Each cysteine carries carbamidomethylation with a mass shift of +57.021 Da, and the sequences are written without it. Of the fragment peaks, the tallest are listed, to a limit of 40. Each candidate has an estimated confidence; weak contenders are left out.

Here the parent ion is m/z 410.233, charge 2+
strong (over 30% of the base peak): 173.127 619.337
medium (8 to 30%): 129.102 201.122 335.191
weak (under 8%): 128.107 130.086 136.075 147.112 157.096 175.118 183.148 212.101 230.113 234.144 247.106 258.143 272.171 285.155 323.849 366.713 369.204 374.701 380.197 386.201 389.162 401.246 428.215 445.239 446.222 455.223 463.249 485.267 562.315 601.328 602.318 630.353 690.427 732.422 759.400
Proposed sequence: SLGVQTSK 0.99
PTMs: none
Molecular formula: C34H62N10O13
Monoisotopic mass: 818.4498 Da
Organism: Caenorhabditis elegans
Measured neutral mass: 818.451 Da
Assigned peaks: 147.112: y1, 234.144: y2, 335.191: y3, 463.249: y4, 562.315: y5, 619.337: y6, 732.422: y7, 366.713: y7²⁺, 201.122: b2, 258.143: b3, 485.267: b5, 129.102: y1-H2O, 130.086: y1-NH3, 445.239: y4-H2O, 446.222: y4-NH3, 601.328: y6-H2O, 173.127: a2, 157.096: GV internal, 212.101: QT-H2O internal, 230.113: QT internal, 285.155: GVQ internal, 386.201: GVQT internal

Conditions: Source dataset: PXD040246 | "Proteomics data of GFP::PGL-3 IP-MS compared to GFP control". The material is from Caenorhabditis elegans. Conditions of this sample: material: embryos; treatment: heat stress (26 °C); extract: GFP-Trap immunoprecipitation. enzyme=trypsin. Setup: Orbitrap Exploris 480, HCD.